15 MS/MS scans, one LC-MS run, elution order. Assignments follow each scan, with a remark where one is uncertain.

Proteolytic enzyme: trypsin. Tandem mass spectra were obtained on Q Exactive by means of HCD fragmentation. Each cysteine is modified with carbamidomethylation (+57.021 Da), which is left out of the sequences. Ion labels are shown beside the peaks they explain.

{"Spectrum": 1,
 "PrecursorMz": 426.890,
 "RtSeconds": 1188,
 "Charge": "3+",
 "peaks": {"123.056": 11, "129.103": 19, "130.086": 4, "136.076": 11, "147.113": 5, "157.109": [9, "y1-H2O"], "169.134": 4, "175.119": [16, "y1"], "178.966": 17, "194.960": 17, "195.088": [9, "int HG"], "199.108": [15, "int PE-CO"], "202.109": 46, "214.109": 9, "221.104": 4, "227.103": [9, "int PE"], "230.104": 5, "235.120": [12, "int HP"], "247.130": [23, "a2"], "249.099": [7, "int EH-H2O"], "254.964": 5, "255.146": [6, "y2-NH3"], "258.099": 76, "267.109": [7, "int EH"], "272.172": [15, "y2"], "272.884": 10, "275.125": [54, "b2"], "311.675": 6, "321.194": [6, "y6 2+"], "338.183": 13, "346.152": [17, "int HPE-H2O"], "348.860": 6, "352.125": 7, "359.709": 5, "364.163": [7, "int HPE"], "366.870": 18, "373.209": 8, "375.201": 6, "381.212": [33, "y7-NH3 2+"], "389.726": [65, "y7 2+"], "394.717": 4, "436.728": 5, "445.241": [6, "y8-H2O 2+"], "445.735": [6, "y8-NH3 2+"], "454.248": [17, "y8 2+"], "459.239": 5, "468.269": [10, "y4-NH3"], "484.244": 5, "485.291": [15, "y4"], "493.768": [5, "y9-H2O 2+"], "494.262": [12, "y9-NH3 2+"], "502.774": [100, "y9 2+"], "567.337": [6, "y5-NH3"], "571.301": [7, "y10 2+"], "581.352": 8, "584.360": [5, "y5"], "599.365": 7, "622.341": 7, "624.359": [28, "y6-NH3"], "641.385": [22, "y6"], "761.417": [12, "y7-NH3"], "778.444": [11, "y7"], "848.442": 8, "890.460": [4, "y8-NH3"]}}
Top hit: HHPEHGVGRPR (99%)
Modifications: none | Formula: C54H83N23O14 | Explained intensity: 61% | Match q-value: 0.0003 | Observed mass: 1277.648 Da

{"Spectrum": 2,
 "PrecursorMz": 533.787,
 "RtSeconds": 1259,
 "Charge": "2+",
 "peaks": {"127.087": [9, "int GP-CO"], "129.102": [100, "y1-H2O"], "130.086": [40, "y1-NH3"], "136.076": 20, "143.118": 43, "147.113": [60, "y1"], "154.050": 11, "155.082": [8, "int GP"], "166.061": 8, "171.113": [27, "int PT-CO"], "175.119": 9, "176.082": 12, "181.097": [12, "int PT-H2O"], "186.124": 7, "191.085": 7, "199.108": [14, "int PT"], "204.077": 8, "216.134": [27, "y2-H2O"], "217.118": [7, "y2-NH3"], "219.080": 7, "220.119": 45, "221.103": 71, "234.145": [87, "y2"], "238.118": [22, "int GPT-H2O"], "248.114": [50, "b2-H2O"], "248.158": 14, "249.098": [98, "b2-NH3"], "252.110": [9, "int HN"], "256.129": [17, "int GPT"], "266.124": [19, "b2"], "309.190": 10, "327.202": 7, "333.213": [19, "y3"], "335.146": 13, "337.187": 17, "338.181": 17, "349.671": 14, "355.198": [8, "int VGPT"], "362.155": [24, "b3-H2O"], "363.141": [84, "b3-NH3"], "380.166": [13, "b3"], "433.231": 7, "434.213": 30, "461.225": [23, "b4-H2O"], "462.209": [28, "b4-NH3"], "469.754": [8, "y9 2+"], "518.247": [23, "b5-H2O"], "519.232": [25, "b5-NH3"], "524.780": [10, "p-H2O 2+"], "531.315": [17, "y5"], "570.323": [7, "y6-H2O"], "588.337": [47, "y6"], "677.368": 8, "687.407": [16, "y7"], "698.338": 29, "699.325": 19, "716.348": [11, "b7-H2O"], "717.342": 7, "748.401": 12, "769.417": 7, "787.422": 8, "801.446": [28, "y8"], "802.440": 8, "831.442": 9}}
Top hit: QHNVGPTVSK (99%)
Modifications: none | Formula: C45H75N15O15 | Explained intensity: 67% | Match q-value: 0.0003 | Observed mass: 1065.559 Da

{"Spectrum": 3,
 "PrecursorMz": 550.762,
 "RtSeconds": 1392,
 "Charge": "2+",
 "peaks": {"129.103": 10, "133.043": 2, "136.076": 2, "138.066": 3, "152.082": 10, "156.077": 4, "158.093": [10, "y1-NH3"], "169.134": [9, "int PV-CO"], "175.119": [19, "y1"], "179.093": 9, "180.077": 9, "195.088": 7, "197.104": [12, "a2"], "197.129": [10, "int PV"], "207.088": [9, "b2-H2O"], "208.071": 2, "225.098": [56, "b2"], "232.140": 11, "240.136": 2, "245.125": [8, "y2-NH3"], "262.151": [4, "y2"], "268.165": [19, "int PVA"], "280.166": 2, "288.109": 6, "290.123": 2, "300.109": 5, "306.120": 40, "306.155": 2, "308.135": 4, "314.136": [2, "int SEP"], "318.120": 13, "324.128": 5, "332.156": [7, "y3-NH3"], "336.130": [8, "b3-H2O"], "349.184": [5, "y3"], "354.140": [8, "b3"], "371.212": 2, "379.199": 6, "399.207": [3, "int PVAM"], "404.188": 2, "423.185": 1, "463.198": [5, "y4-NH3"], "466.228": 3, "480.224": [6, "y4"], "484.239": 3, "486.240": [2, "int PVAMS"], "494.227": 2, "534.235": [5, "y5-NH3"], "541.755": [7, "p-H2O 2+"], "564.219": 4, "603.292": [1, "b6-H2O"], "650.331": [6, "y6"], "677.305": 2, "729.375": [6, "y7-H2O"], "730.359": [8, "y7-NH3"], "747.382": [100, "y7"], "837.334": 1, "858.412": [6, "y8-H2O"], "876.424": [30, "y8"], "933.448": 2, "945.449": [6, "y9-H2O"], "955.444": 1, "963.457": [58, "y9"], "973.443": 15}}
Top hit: HSEPVAMSSR (99%)
Modifications: none | Formula: C44H73N15O16S | Explained intensity: 70% | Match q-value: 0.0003 | Observed mass: 1099.509 Da

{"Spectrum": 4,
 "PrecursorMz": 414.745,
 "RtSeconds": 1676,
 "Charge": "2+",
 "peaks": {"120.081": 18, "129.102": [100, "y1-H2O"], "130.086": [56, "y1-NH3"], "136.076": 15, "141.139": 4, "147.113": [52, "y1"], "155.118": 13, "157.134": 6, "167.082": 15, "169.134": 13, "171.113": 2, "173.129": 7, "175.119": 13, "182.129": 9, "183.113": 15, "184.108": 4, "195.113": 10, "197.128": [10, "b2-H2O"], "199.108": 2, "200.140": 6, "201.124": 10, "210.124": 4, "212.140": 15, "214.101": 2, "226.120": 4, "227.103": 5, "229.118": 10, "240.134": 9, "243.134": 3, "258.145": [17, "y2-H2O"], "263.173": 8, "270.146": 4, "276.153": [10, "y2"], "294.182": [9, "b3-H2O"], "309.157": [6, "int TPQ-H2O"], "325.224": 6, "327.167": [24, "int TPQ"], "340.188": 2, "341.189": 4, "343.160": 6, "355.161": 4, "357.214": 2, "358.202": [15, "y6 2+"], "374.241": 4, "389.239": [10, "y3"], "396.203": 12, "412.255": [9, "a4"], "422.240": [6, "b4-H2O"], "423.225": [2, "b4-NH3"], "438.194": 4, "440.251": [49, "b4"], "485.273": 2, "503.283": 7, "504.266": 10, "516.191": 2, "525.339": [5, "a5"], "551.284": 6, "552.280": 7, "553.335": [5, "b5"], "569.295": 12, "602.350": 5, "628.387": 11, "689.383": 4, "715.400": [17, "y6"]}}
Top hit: ITPQIEK (50%); else none of these (50%)
Observed mass: 827.475 Da

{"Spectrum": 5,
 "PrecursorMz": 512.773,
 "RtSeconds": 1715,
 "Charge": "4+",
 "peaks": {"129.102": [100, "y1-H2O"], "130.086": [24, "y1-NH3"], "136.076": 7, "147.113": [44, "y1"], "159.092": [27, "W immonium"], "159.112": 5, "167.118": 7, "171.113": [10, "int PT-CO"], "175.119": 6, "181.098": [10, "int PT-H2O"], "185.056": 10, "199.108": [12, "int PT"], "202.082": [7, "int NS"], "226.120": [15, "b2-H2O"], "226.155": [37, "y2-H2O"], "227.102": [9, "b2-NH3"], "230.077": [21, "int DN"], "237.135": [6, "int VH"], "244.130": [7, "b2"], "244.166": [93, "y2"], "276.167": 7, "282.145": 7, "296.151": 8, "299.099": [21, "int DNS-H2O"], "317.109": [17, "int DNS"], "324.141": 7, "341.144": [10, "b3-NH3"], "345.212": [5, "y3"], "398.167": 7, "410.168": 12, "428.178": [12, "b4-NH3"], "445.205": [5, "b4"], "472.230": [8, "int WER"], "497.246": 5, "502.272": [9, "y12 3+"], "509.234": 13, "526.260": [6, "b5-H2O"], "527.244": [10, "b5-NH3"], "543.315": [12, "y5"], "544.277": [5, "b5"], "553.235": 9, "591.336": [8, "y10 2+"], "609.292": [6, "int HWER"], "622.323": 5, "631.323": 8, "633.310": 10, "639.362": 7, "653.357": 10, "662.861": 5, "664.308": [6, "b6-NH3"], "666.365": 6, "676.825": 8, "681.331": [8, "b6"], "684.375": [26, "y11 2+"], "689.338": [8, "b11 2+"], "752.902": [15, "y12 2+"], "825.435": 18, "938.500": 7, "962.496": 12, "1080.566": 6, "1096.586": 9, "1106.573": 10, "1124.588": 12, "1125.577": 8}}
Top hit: KDNSVHWERPQKPTTPK (99%)
Modifications: none | Formula: C90H142N28O27 | Explained intensity: 71% | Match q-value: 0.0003 | Observed mass: 2047.063 Da

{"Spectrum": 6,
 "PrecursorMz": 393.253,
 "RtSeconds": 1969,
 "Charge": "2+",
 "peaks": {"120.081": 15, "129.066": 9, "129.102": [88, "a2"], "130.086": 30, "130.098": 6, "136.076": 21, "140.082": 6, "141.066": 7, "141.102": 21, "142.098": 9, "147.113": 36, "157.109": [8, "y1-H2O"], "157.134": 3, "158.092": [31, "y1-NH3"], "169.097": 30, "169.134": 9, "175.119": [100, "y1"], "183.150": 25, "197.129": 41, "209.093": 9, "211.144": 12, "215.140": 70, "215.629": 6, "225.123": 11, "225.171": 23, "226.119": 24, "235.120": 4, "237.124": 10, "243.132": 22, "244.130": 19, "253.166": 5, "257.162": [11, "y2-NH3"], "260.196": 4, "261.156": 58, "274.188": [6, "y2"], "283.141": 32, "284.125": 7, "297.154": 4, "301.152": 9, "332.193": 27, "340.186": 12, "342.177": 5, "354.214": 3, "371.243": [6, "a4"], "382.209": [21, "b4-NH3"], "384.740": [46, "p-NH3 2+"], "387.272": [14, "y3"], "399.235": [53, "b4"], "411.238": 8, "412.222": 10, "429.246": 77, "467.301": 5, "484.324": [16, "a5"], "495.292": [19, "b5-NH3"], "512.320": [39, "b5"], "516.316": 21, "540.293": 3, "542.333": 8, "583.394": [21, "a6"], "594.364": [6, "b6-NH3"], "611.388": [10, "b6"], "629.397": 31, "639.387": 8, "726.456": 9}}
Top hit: VGNKLVR (90%)
Modifications: none | Formula: C34H64N12O9 | Explained intensity: 37% | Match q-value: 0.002 | Observed mass: 784.491 Da

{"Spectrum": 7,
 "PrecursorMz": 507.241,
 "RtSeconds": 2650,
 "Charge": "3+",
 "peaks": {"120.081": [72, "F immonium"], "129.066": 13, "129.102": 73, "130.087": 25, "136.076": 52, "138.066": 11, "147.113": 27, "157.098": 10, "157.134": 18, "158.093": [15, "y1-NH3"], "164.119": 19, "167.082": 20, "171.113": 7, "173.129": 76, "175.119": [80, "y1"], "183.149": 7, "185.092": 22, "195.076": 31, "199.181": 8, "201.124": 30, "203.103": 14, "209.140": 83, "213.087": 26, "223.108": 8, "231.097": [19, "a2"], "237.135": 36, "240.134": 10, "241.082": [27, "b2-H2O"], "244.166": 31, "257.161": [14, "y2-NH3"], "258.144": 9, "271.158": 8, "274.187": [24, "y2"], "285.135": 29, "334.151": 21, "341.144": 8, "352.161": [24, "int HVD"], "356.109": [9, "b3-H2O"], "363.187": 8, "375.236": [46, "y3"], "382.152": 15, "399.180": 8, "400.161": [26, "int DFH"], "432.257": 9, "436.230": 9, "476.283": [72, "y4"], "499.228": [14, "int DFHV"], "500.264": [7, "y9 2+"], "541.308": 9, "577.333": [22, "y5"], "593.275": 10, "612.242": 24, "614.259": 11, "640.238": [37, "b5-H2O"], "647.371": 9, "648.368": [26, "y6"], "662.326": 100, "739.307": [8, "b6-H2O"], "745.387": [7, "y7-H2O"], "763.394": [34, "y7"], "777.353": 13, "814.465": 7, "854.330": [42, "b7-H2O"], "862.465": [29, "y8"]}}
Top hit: EEDFHVDATTTVR (99%)
Modifications: none | Formula: C64H98N18O25 | Explained intensity: 40% | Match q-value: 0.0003 | Observed mass: 1518.701 Da

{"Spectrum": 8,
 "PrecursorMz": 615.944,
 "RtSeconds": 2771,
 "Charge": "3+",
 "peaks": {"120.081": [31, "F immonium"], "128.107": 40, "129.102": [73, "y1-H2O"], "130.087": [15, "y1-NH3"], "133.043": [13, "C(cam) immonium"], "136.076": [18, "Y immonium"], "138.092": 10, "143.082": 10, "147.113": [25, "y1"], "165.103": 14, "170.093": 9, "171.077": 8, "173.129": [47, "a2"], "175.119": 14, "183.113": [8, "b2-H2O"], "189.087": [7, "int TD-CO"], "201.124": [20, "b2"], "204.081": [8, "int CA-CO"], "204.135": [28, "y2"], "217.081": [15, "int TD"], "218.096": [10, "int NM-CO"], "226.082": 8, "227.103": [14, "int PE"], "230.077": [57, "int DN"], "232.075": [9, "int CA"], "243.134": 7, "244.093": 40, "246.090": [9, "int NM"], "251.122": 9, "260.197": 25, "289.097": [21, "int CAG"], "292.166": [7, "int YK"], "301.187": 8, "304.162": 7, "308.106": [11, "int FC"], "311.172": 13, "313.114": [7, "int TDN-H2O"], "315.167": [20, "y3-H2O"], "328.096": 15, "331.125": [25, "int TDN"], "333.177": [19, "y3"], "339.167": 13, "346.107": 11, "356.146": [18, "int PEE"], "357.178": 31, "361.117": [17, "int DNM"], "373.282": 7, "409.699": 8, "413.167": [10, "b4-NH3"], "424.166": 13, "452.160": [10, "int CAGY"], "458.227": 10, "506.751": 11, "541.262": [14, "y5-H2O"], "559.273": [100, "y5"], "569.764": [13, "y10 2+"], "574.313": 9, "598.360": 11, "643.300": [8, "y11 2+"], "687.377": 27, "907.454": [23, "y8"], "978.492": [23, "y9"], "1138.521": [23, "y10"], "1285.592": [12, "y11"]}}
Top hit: VTDNMFCAGYKPEEGK (99%)
Modifications: only the fixed ones | Formula: C79H120N20O27S2 | Explained intensity: 67% | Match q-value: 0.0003 | Observed mass: 1844.810 Da

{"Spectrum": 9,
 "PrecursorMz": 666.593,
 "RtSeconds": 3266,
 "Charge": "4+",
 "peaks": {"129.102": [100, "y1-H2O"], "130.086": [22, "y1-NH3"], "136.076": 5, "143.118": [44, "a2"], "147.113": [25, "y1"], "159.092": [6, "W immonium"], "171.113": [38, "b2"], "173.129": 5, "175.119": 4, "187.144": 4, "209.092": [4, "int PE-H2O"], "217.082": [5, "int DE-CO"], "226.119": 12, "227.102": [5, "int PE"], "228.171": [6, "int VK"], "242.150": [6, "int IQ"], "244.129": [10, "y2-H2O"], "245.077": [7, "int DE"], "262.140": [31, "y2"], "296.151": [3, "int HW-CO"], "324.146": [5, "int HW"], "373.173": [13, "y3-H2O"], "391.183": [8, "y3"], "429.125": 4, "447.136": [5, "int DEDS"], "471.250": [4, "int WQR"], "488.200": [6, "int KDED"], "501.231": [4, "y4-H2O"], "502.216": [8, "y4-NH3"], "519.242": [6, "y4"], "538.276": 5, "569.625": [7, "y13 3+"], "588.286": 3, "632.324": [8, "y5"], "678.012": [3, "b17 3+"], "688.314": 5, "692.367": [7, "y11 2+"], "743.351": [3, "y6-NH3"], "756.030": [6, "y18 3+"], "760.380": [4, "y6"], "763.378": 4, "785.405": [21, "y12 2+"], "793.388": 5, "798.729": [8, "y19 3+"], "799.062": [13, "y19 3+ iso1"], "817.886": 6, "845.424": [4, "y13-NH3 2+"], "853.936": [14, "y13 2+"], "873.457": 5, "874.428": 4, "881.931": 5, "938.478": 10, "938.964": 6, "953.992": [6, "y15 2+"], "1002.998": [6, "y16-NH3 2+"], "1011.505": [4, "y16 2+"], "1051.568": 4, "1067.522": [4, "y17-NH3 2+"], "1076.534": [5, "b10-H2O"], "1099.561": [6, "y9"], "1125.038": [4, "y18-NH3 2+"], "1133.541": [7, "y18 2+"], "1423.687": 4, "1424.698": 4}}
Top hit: VAVKDEDSIHWQRPEIQLQEDK (99%)
Modifications: none | Formula: C116H183N33O39 | Explained intensity: 83% | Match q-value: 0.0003 | Observed mass: 2662.343 Da

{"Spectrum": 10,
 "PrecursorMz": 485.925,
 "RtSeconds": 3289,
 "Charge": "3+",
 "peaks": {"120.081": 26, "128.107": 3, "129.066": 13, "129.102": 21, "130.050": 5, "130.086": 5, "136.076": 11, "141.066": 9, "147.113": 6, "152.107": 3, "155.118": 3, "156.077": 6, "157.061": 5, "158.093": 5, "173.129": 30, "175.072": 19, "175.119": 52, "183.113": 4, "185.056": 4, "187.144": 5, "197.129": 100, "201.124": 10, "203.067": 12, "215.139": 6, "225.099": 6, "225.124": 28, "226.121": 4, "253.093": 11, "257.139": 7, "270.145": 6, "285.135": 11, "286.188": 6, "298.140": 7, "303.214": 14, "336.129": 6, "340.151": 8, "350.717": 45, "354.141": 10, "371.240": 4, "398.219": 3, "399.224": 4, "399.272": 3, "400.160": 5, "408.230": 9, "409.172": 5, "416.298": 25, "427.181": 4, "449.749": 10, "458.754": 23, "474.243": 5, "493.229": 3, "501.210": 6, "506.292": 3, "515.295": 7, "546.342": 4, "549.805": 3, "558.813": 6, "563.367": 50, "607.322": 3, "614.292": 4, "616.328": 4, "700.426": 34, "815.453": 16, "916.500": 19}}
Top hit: not identified
Observed mass: 1454.753 Da

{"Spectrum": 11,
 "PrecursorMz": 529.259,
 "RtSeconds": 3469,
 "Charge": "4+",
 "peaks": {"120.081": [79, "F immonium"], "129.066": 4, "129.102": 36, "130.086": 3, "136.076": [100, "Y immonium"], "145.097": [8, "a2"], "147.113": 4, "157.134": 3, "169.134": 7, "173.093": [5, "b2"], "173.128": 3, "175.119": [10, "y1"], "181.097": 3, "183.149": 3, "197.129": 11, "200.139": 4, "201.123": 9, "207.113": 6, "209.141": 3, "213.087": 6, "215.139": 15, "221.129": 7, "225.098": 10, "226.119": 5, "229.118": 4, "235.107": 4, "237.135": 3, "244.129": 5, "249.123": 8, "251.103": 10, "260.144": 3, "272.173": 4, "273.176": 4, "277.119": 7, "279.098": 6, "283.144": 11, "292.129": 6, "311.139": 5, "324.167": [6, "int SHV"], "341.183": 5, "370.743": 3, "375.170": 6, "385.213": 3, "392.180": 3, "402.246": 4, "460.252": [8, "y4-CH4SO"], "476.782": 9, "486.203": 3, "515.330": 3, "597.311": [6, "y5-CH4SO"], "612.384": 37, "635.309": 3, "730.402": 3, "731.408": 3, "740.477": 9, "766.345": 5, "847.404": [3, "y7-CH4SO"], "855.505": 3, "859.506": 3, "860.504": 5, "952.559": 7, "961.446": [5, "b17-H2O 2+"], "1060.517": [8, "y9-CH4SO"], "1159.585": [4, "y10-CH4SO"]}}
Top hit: ATFYALSHVVNSYHM[Oxidation]TTR (60%); else none of these (40%)
Observed mass: 2113.007 Da

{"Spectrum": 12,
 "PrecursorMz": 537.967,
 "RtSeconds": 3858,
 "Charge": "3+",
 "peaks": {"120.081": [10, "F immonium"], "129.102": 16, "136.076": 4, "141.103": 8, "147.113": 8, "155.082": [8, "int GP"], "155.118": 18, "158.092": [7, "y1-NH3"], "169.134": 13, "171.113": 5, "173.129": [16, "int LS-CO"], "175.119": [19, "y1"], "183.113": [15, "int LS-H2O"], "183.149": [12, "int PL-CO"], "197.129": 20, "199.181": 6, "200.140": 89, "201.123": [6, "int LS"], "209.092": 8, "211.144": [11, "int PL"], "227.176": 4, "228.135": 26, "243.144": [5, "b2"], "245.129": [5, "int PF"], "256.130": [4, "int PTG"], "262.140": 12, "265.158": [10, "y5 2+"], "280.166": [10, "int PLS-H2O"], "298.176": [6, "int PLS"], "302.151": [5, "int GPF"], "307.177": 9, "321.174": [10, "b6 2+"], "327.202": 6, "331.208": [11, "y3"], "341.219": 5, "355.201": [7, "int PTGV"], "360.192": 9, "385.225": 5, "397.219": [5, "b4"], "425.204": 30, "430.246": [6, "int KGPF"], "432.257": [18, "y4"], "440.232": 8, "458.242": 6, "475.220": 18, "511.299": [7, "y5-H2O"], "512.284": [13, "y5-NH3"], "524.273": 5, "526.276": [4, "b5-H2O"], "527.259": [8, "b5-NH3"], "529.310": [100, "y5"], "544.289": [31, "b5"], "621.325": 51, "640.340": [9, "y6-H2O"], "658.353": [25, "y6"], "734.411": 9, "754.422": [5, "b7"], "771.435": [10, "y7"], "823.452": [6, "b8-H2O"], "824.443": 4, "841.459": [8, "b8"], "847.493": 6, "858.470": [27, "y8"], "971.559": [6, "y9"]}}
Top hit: NKGPFPLSIEPTGVR (99%)
Modifications: none | Formula: C73H118N20O21 | Explained intensity: 53% | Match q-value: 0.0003 | Observed mass: 1610.879 Da

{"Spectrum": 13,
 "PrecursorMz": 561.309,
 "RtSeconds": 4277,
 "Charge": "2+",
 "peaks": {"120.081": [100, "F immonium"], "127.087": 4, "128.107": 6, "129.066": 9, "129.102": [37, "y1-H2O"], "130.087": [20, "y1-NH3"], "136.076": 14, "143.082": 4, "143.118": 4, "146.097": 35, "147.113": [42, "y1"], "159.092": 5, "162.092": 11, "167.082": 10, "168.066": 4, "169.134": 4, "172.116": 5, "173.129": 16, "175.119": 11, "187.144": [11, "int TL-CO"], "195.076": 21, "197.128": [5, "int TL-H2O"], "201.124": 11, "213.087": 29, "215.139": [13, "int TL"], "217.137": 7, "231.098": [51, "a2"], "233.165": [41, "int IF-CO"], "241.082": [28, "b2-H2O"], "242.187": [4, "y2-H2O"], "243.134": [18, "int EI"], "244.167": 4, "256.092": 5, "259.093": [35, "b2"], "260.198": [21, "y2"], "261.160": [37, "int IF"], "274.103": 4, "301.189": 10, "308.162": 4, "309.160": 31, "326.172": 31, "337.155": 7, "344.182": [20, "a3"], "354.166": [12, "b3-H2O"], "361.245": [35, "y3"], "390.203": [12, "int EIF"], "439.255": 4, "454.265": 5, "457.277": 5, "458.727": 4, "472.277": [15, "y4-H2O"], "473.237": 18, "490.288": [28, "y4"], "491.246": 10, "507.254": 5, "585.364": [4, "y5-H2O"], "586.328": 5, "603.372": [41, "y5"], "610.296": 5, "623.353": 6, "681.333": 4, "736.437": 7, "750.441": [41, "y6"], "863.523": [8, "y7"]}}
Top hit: EEIFLETLK (99%)
Modifications: none | Formula: C52H84N10O17 | Explained intensity: 64% | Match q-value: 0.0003 | Observed mass: 1120.603 Da

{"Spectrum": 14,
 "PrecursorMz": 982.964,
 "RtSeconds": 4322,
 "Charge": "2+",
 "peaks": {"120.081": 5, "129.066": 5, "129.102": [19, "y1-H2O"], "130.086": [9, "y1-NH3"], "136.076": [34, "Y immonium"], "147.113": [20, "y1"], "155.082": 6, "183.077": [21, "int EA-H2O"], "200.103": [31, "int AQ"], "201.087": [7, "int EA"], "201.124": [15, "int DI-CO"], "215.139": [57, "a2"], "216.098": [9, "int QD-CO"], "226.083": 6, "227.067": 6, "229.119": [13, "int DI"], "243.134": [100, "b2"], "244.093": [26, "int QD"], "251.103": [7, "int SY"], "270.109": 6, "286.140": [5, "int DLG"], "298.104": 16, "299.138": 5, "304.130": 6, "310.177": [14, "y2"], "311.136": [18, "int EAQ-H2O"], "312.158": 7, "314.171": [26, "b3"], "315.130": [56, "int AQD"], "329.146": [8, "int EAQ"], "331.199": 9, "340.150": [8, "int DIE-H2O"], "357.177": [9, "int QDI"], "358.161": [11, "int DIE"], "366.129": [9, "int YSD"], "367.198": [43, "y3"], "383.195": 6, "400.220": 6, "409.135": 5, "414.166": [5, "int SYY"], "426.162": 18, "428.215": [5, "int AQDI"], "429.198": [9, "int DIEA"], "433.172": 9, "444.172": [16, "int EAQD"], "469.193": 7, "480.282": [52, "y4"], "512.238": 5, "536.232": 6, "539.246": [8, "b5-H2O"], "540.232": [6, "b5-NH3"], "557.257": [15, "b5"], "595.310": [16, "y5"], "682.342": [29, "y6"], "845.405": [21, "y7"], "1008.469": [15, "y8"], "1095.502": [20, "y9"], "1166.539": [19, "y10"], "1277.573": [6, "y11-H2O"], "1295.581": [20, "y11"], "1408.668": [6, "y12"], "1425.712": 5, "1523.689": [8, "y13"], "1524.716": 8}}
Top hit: IEAQDIEASYYSDLGYK (99%)
Modifications: none | Formula: C88H129N19O32 | Explained intensity: 85% | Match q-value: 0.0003 | Observed mass: 1963.913 Da

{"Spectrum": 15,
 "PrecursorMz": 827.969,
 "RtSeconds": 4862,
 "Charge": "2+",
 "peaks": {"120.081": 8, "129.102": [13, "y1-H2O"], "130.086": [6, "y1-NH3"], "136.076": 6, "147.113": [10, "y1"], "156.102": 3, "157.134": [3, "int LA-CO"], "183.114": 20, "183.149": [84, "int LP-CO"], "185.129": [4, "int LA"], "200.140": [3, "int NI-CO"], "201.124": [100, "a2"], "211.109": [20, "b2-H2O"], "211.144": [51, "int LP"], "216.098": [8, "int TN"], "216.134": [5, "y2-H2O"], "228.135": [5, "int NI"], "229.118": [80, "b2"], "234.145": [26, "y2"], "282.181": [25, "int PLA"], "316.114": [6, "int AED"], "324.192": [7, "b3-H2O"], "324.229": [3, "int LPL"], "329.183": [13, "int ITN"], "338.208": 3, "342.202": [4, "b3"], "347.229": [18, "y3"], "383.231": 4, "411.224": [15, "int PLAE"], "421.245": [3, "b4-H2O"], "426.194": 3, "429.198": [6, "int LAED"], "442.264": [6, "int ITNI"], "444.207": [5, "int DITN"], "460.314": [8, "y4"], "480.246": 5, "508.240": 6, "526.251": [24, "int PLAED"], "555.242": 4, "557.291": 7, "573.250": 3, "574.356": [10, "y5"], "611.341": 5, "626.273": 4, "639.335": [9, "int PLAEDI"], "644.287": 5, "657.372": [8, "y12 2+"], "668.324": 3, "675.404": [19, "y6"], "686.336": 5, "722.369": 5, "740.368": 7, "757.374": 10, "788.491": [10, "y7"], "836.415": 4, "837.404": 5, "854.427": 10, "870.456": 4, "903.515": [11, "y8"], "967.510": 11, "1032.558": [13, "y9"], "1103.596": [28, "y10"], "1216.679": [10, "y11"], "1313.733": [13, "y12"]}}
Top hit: EVLPLAEDITNILSK (99%)
Modifications: none | Formula: C74H127N17O25 | Explained intensity: 82% | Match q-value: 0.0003 | Observed mass: 1653.923 Da